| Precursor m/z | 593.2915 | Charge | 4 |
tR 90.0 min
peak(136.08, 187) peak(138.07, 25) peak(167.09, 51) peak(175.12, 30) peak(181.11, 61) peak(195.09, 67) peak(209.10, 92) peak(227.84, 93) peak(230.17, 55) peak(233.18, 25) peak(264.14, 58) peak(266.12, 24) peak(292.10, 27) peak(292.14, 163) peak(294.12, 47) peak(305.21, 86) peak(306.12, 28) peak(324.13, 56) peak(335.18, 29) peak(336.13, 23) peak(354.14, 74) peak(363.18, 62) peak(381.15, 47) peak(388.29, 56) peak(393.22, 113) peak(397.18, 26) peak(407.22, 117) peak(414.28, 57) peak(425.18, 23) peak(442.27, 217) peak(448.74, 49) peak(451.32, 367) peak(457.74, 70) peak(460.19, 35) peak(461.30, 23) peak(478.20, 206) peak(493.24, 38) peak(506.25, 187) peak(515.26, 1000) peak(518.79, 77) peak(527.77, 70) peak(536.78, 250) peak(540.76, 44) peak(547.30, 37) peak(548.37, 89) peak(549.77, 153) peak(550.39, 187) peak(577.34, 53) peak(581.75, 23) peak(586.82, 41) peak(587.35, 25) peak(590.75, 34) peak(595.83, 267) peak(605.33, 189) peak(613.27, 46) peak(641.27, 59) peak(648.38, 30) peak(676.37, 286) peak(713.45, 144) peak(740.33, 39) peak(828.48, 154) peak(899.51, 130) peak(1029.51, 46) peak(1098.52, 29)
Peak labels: 451.32 -> y1; 550.39 -> y2; 713.45 -> y3; 828.48 -> y4; 899.51 -> y5; 518.79 -> y6²⁺; 547.30 -> y7²⁺; 595.83 -> y8²⁺; 442.27 -> b1; 605.33 -> b2; 676.37 -> b3; 407.22 -> b4²⁺; 457.74 -> b5²⁺; 1029.51 -> b6; 515.26 -> b6²⁺; 590.75 -> b7²⁺; 586.82 -> y8-H2O²⁺; 448.74 -> b5-H2O²⁺; 506.25 -> b6-H2O²⁺; 581.75 -> b7-H2O²⁺; 414.28 -> a1; 577.34 -> a2; 648.38 -> a3; 167.09 -> int. GH-CO; 181.11 -> int. AH-CO; 195.09 -> int. GH; 209.10 -> int. AH; 266.12 -> int. GHA; 292.14 -> int. PGH; 324.13 -> int. HAD; 336.13 -> int. HTD-H2O; 354.14 -> int. HTD; 363.18 -> int. PGHA; 381.15 -> int. GHAD; 425.18 -> int. AHTD; 478.20 -> int. PGHAD; 641.27 -> int. PGHADY; 136.08 -> immonium Y; 305.21 -> cleaved tag
Candidate: [TMTpro]-HYAHTDC[Trioxidation]PGHADYVK[TMTpro] [very likely, 90%]
Modifications: a TMTpro tag on the N-terminus, trioxidation on C7 and a TMTpro tag on K15
Elemental formula: C91[13C]14H154N24[15N]4O32S
Precursor error: +0.6 ppm
Bond coverage: 14 of 14
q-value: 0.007
Measured neutral mass: 2369.137 Da

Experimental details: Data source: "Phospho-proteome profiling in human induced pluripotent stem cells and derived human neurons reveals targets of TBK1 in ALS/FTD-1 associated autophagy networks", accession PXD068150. The sample originates from Homo sapiens. Sample conditions: method: TMTpro 18-plex, Orbitrap HCD MS2. Enzyme: trypsin. Fragmentation by HCD.